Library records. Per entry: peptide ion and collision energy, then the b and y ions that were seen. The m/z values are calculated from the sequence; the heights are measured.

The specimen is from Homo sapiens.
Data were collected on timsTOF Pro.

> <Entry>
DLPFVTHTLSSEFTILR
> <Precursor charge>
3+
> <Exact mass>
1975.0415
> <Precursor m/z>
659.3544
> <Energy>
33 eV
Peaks
288.203 <50> y2;
401.287 <36> y3;
433.243 <60> y7++;
502.335 <82> y4;
649.403 <74> y5;
652.354 <18> y11++;
702.878 <69> y12++;
752.412 <30> y13++;
778.446 <30> y6;
825.946 <49> y14++;
865.478 <16> y7;
874.473 <100> y15++;
911.462 <18> b8;
952.510 <51> y8;
1024.546 <16> b9;
1065.594 <31> y9;
1166.642 <45> y10;
1303.700 <15> y11;
1404.748 <26> y12;
1474.721 <7> b13
END

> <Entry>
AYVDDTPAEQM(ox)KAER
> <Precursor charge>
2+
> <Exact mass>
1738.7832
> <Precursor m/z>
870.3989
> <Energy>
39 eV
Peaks
235.108 <38> b2;
334.176 <100> b3;
375.199 <33> y3;
449.203 <60> b4;
503.294 <37> y4;
564.230 <43> b5;
650.329 <8> y5;
665.278 <90> b6;
778.388 <17> y6;
833.368 <22> b8;
907.430 <57> y7;
962.410 <57> b9;
978.467 <43> y8;
1075.520 <20> y9;
1090.469 <31> b10;
1176.568 <16> y10;
1291.595 <37> y11;
1406.622 <31> y12
END

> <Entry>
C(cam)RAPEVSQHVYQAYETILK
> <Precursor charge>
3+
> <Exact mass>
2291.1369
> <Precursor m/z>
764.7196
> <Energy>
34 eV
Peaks
474.329 <16> y4;
533.248 <30> b9++;
582.783 <39> b10++;
614.271 <19> b5;
664.314 <39> b11++;
682.864 <49> y11++;
713.340 <31> b6;
728.344 <64> b12++;
763.862 <100> b13++;
800.372 <32> b7;
837.472 <38> y7;
845.394 <67> b14++;
909.915 <37> b15++;
928.431 <31> b8;
952.991 <25> y16++;
960.439 <60> b16++;
965.530 <38> y8;
1128.594 <38> y9;
1164.558 <22> b10;
1227.662 <22> y10
END

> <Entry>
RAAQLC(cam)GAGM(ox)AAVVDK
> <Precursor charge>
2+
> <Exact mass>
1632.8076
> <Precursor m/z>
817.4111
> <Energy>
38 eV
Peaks
262.140 <100> y2;
361.208 <70> y3;
427.241 <87> b4;
460.277 <64> y4;
531.314 <64> y5;
540.325 <43> b5;
602.351 <61> y6;
757.377 <51> b7;
828.414 <61> b8;
877.445 <40> y9;
885.436 <34> b9;
1032.471 <83> b10;
1174.546 <33> b12;
1273.614 <66> b13;
1372.682 <14> b14;
1487.709 <31> b15
END

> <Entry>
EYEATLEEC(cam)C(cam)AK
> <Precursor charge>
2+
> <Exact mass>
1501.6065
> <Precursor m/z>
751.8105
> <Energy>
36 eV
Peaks
218.150 <55> y2;
293.113 <60> b2;
378.181 <40> y3;
422.156 <80> b3;
493.193 <6> b4;
538.211 <60> y4;
594.241 <45> b5;
667.254 <55> y5;
707.325 <20> b6;
796.296 <90> y6;
836.367 <15> b7;
909.380 <29> y7;
1010.428 <100> y8;
1081.465 <74> y9;
1210.508 <75> y10
END

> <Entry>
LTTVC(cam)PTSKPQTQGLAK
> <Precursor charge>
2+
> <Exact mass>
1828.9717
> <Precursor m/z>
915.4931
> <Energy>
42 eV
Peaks
316.187 <93> b3;
388.255 <80> y4;
415.255 <84> b4;
575.286 <34> b5;
617.362 <58> y6;
745.420 <42> y7;
773.386 <67> b7;
842.473 <93> y8;
860.418 <43> b8;
970.568 <87> y9;
988.513 <74> b9;
1158.648 <41> y11;
1255.700 <59> y12;
1314.672 <55> b12;
1415.731 <100> y13
END

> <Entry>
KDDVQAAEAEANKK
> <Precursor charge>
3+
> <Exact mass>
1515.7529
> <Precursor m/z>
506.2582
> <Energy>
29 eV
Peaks
244.129 <31> b2;
275.208 <39> y2;
293.645 <34> b5++;
329.164 <40> b6++;
330.687 <12> y6++;
359.156 <45> b3;
364.682 <25> b7++;
389.251 <26> y3;
429.204 <35> b8++;
430.727 <73> y8++;
458.225 <71> b4;
460.288 <34> y4;
466.246 <15> y9++;
530.275 <19> y10++;
579.809 <19> y11++;
586.283 <92> b5;
589.330 <46> y5;
637.323 <32> y12++;
657.320 <87> b6;
660.367 <100> y6;
694.836 <32> y13++;
728.357 <46> b7;
789.410 <62> y7;
857.400 <13> b8;
860.447 <27> y8;
931.484 <16> y9
END

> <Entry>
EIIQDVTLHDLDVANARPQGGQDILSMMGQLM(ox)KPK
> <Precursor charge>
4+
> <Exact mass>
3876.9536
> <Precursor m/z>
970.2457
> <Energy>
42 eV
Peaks
244.166 <38> y2;
356.218 <43> b3;
372.261 <76> y3;
474.754 <89> y8++;
519.296 <100> y4;
540.274 <44> y9++;
583.790 <47> y10++;
599.304 <62> b5;
632.380 <37> y5;
696.874 <55> y12++;
746.388 <75> b13++;
760.439 <27> y6;
799.420 <35> b7;
817.460 <56> y7;
846.928 <75> y15++;
874.447 <71> b16++;
939.468 <64> y17++;
948.501 <62> y8;
952.497 <33> b17++;
987.994 <53> y18++;
1049.563 <9> b9;
1066.045 <41> y19++;
1079.541 <44> y9;
1166.573 <32> y10;
1186.104 <21> b22++;
1243.637 <22> y23++;
1277.674 <34> b11;
1300.159 <19> b24++;
1301.151 <21> y24++;
1356.701 <11> b25++;
1357.693 <22> y25++;
1392.741 <9> y12;
1465.737 <75> b27++
END

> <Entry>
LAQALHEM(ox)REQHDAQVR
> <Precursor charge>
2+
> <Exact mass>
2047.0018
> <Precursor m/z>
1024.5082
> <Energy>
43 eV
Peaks
384.224 <59> b4;
473.283 <100> y4;
634.367 <36> b6;
763.410 <10> b7;
853.427 <44> y7;
1066.546 <24> b9;
1575.733 <24> b13
END

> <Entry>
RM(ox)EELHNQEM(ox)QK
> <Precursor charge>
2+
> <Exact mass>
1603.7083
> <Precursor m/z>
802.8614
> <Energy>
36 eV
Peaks
422.207 <50> y3;
433.186 <62> b3;
551.249 <20> y4;
562.229 <70> b4;
679.308 <57> y5;
793.351 <100> y6;
926.415 <45> b7;
1054.474 <24> b8
END

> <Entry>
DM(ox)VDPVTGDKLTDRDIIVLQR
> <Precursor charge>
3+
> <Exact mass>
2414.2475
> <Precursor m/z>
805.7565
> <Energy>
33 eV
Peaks
263.070 <25> b2;
362.138 <26> b3;
477.165 <64> b4;
515.330 <36> y4;
574.218 <20> b5;
673.286 <47> b6;
735.444 <44> y12++;
837.886 <66> b15++;
871.992 <38> y15++;
921.526 <10> y16++;
970.052 <100> y17++;
1027.566 <92> y18++;
1077.100 <43> y19++;
1121.075 <67> b20++
END

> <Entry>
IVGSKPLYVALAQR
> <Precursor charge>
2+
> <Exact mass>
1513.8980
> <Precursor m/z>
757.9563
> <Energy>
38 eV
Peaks
213.160 <13> b2;
270.181 <16> b3;
303.178 <19> y2;
357.213 <35> b4;
374.215 <31> y3;
485.308 <45> b5;
487.299 <16> y4;
558.336 <23> y5;
582.361 <18> b6;
657.404 <34> y6;
695.445 <10> b7;
820.468 <23> y7;
858.508 <10> b8;
933.552 <6> y8;
957.577 <4> b9;
1028.614 <9> b10;
1030.604 <100> y9;
1141.698 <11> b11;
1158.699 <8> y10;
1212.735 <2> b12;
1245.731 <9> y11;
1302.753 <12> y12;
1401.821 <4> y13
END